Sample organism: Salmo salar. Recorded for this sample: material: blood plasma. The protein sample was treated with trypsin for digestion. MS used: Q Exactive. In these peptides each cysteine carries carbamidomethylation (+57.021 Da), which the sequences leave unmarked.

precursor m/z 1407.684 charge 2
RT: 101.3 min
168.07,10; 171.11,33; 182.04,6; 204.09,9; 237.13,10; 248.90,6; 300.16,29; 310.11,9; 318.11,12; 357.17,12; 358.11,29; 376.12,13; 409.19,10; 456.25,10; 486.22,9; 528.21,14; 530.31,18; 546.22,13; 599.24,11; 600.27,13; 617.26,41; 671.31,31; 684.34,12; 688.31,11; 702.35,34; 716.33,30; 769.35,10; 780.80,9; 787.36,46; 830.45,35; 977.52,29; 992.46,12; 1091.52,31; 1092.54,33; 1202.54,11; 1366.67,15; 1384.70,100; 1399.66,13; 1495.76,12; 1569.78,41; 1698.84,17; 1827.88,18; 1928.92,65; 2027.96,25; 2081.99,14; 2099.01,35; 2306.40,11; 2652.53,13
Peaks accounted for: [(530.31, "y4"), (702.35, "y6"), (830.45, "y7"), (977.52, "y8"), (1384.70, "y11"), (1569.78, "y13"), (1698.84, "y14"), (1827.88, "y15"), (1928.92, "y16"), (2027.96, "y17"), (2099.01, "y18"), (171.11, "b2"), (300.16, "b3"), (546.22, "b5"), (617.26, "b6"), (716.33, "b7"), (787.36, "b8"), (684.34, "y6-18"), (1366.67, "y11-18"), (1495.76, "y12-17"), (2081.99, "y18-17"), (528.21, "b5-18"), (599.24, "b6-18"), (769.35, "b8-18"), (1202.54, "b22-18^2"), (237.13, "HV internal"), (310.11, "GDH internal"), (318.11, "MDA internal"), (357.17, "DAVA internal"), (358.11, "EMD-18 internal"), (376.12, "EMD internal")]
Interpretation: GLEMDAVAVTEEGQPYFFKGDHVFK (90%)
Theoretical neutral mass: 2813.3371 Da
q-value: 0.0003
Protein match: Hemopexin (hpxa, A0A1S3PQV6)
Location: 54-78
Organism: Salmo salar
Neutral mass: 2813.353 Da